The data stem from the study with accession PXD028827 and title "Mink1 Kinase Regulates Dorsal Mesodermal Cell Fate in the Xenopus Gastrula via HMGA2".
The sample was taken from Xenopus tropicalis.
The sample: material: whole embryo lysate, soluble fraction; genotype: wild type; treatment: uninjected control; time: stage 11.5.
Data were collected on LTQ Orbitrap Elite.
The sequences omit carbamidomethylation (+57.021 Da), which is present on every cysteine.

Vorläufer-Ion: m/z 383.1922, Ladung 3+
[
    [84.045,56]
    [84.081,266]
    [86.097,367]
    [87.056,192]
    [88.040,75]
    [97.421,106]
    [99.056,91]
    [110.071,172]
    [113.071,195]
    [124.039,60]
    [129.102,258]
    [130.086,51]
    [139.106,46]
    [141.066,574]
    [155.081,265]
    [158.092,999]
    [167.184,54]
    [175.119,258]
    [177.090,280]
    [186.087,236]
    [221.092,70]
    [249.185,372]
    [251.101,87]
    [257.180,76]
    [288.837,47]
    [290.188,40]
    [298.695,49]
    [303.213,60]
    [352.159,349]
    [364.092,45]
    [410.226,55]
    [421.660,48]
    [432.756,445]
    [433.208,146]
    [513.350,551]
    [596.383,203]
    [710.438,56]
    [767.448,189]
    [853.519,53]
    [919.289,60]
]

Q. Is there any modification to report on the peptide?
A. Yes, record phosphorylation on T6.

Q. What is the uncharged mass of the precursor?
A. 1146.555 Da [(m/z − 1.00728) × 3].

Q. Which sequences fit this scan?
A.
#1 NAPGNT(ph)PIKR (secure, 99%)

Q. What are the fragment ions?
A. imm. K-NH3 (84.081); imm. L/I (86.097); a1 (87.056); internal-PG (155.081); a2 (158.092); y1 (175.119); b2 (186.087); y4^2+ (257.180); y5-H3PO4^2+ (298.695); y2 (303.213); y8-H3PO4^2+ (432.756); y4 (513.350); y5-H3PO4 (596.383); y6-H3PO4 (710.438); y7-H3PO4 (767.448)

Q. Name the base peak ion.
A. At m/z 158.092 the ion is a2, which denotes the first 2 residues (NA), charge 1+, minus CO.

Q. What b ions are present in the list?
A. b2.

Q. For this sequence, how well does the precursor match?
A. m/z (calc) = 383.1922; error = +0.1 ppm.

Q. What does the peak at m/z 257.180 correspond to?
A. Identity of m/z 257.180: y4^2+ - the last 4 residues (PIKR), charge 2+.